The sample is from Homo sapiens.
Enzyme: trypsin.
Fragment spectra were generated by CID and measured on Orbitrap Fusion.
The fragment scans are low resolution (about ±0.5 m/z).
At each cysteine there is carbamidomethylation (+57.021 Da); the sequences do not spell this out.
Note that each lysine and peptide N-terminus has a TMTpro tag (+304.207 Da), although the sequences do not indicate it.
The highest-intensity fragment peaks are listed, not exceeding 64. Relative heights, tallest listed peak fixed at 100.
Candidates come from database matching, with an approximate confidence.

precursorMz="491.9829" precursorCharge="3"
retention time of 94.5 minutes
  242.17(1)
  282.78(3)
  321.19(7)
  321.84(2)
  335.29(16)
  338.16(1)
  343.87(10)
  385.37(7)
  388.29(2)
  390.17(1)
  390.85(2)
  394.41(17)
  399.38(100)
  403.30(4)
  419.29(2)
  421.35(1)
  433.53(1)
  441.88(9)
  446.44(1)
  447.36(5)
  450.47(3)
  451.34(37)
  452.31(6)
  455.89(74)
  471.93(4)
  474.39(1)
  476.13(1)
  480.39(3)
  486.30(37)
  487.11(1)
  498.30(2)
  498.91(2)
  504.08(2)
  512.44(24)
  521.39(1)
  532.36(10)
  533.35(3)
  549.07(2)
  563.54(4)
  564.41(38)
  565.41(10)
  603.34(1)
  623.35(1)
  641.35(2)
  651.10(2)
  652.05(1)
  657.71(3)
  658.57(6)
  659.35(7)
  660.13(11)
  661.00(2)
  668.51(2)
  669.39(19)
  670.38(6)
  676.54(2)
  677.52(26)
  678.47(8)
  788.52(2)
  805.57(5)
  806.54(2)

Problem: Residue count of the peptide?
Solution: Peptide length = 7 residues.

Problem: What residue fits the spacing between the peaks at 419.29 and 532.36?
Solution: That is a gap of 113.07, so it matches leucine or isoleucine (L/I) (residue mass 113.08).

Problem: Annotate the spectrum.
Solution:
- 451.34: y1 +K
- 564.41: y2 +L
- 282.78: y2²⁺
- 677.52: y3 +L
- 805.57: y4 +Q
- 403.30: y4²⁺
- 471.93: y5²⁺ +H
- 419.29: b1 +N
- 532.36: b2 +L
- 669.39: b3 +H
- 335.29: b3²⁺
- 399.38: b4²⁺ +Q
- 455.89: b5²⁺ +L
- 512.44: b6²⁺ +L
- 486.30: precursor-H2O³⁺
- 452.31: y1 13C
- 533.35: b2 13C
- 565.41: y2 13C
- 670.38: b3 13C
- 678.47: y3 13C
- 806.54: y4 13C

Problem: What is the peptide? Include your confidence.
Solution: NLHQLLK
Confidence: 98%
Next best: none close